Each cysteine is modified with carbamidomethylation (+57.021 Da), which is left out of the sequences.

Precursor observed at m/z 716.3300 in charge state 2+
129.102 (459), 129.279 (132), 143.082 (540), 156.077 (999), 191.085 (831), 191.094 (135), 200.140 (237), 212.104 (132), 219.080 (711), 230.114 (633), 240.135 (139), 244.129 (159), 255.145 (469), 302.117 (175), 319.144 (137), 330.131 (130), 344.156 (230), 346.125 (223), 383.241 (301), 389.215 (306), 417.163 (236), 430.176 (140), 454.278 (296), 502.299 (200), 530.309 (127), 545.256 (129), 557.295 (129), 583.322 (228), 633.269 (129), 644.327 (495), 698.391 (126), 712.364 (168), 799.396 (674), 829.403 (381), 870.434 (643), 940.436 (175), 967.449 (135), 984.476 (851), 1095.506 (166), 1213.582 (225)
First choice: SMTQNASEEAKVH
Estimated probability: 99%
Precursor mass error: -0.4 ppm; Protein's organism: Caenorhabditis elegans; Order not shown by the fragments: S1-M2, T3-Q4
Peak identities:
m/z 156.077: y1
m/z 984.476: y9
m/z 191.085: a2
m/z 219.080: b2
m/z 799.396: y7
m/z 870.434: y8
m/z 230.114: int. TQ
m/z 255.145: y2
m/z 383.241: y3
m/z 454.278: y4
m/z 200.140: int. AK
m/z 417.163: int. ASEE
m/z 344.156: int. TQN
m/z 583.322: y5
m/z 1213.582: y11
m/z 346.125: int. SEE
m/z 302.117: b3-H2O
m/z 712.364: y6
m/z 1095.506: y10-NH3
m/z 430.176: b4-H2O
m/z 967.449: y9-NH3
m/z 212.104: int. TQ-H2O
m/z 330.131: int. EEA
m/z 633.269: b6

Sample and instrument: Derived from Caenorhabditis elegans. Recorded for this sample: strain: syp-4::ha(ie29); gfp::cosa-1(meIs8); genotype: HA-tagged SYP-4, GFP-tagged COSA-1; material: meiotic nuclei from germline; time: young adult (48 hours after L1); medium: peptone-enriched nematode growth medium with E. coli OP50; treatment: bait: anti-HA antibody (SYP-4::HA); extract: anti-HA immunoprecipitation, in-gel digestion. enzyme=chymotrypsin.